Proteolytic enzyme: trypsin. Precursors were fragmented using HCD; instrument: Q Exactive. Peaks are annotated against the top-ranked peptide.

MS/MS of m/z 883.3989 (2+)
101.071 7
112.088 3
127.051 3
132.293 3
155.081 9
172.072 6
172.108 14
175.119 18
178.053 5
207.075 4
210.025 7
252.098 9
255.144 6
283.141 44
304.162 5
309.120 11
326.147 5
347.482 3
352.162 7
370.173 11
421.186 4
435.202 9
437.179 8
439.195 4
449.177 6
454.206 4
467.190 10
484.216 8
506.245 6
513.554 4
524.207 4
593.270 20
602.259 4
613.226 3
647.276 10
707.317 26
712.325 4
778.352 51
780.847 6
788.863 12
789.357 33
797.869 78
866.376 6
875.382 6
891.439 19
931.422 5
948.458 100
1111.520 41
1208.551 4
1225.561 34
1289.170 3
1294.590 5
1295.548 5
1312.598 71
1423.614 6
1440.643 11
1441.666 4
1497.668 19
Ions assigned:
mz,ion
101.071,imm(Q)
112.088,imm(R-NH3)
155.081,PG internal
172.072,b2
175.119,y1
252.098,b3-NH3
283.141,PGQ internal
304.162,y2
309.120,b4-NH3
326.147,b4
370.173,PGQS internal
435.202,y3
437.179,b5-NH3
454.206,b5
484.216,PGQSN internal
506.245,y4
524.207,b6-NH3
593.270,y5
647.276,PGQSNY internal
707.317,y6
712.325,y13-NH3++
778.352,y7
788.863,y15-H2O++
789.357,y15-NH3++
797.869,y15++
891.439,y8
931.422,y9-NH3
948.458,y9
1111.520,y10
1208.551,y11-NH3
1225.561,y11
1294.590,y12-H2O
1312.598,y12
1423.614,y13-NH3
1440.643,y13
1497.668,y14
Peptide: GNPGQSNYGLANSAMER [99%]
Mods: none
Chemical formula: C71H112N24O27S
Mass error: -1.0 ppm
Matched intensity: 86%
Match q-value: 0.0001
Neutral mass: 1764.783 Da
Residues whose order the peaks leave open: G1-N2